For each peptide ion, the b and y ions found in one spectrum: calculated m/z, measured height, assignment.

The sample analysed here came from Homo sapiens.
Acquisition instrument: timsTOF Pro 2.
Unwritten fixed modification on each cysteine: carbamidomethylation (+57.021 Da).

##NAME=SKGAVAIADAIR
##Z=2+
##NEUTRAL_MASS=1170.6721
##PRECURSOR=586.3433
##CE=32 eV
|M/Z|relative abundance|Annotation|
|:-:|:-:|:-:|
|216.134|345|b(2)|
|273.156|464|b(3)|
|344.193|263|b(4)|
|359.240|552|y(3)|
|443.261|309|b(5)|
|474.267|67|y(4)|
|514.298|222|b(6)|
|545.304|479|y(5)|
|627.382|129|b(7)|
|658.388|784|y(6)|
|698.420|180|b(8)|
|729.425|1000|y(7)|
|813.446|52|b(9)|
|828.494|521|y(8)|
|884.484|52|b(10)|
|899.531|479|y(9)|
|956.552|917|y(10)|

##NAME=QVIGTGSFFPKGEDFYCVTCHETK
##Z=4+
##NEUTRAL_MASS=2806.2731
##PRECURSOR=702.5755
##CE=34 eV
|M/Z|relative abundance|Annotation|
|:-:|:-:|:-:|
|341.218|343|b(3)|
|377.203|284|y(3)|
|437.708|246|y(7)^2|
|514.262|448|y(4)|
|517.723|172|y(8)^2|
|599.255|75|y(9)^2|
|643.341|119|b(7)|
|674.293|746|y(5)|
|674.848|463|b(13)^2|
|730.303|164|y(11)^2|
|775.340|1000|y(6)|
|823.335|269|y(13)^2|
|874.409|328|y(7)|
|887.382|336|y(14)^2|
|935.909|657|y(15)^2|
|937.478|373|b(9)|
|1034.439|261|y(8)|
|1067.501|448|b(19)^2|
|1082.977|351|y(17)^2|
|1126.493|343|y(18)^2|
|1155.004|75|y(19)^2|
|1162.625|172|b(11)|
|1197.503|261|y(9)|
|1205.528|82|y(20)^2|
|1234.038|216|y(21)^2|
|1459.598|187|y(11)|
|1645.662|313|y(13)|

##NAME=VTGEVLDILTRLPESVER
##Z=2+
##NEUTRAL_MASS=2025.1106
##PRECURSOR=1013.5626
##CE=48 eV
|M/Z|relative abundance|Annotation|
|:-:|:-:|:-:|
|599.340|947|b(6)|
|716.357|211|y(6)|
|827.451|1000|b(8)|
|1199.674|631|y(10)|
|1536.863|351|b(14)|

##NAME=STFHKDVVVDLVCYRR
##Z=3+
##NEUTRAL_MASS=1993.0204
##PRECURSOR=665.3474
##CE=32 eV
|M/Z|relative abundance|Annotation|
|:-:|:-:|:-:|
|433.737|1000|y(6)^2|
|457.740|341|b(8)^2|
|491.250|294|y(7)^2|
|540.785|297|y(8)^2|
|564.788|128|b(10)^2|
|590.319|145|y(9)^2|
|601.309|78|b(5)|
|639.853|392|y(10)^2|
|697.366|142|y(11)^2|
|716.336|135|b(6)|
|753.382|243|y(5)|
|761.414|375|y(12)^2|
|815.405|47|b(7)|
|829.943|287|y(13)^2|
|903.478|139|y(14)^2|
|1080.562|74|y(8)|
|1128.568|68|b(10)|

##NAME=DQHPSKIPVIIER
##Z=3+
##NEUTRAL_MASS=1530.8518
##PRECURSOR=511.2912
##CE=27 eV
|M/Z|relative abundance|Annotation|
|:-:|:-:|:-:|
|304.162|110|y(2)|
|347.169|283|b(6)^2|
|363.729|470|y(6)^2|
|381.152|493|b(3)|
|403.711|260|b(7)^2|
|417.246|333|y(3)|
|452.238|224|b(8)^2|
|501.772|256|b(9)^2|
|527.835|215|y(9)^2|
|530.330|1000|y(4)|
|558.314|196|b(10)^2|
|565.237|128|b(5)|
|576.361|233|y(10)^2|
|629.398|338|y(5)|
|644.890|566|y(11)^2|
|693.331|343|b(6)|
|726.451|785|y(6)|
|806.416|46|b(7)|
|839.535|324|y(7)|
|967.630|219|y(8)|

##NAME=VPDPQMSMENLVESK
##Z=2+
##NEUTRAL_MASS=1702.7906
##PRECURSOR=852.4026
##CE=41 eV
|M/Z|relative abundance|Annotation|
|:-:|:-:|:-:|
|312.155|796|b(3)|
|363.187|1000|y(3)|
|537.267|204|b(5)|
|575.340|407|y(5)|
|689.383|852|y(6)|
|949.466|704|y(8)|
|1036.498|574|y(9)|
|1129.465|741|b(10)|
|1167.538|185|y(10)|
|1242.549|204|b(11)|
|1392.650|185|y(12)|

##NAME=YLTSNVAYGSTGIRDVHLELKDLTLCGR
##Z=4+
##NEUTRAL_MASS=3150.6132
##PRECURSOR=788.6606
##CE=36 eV
|M/Z|relative abundance|Annotation|
|:-:|:-:|:-:|
|392.171|233|y(3)|
|849.428|217|b(16)^2|
|974.500|108|b(18)^2|
|1039.021|1000|b(19)^2|
|1095.563|383|b(20)^2|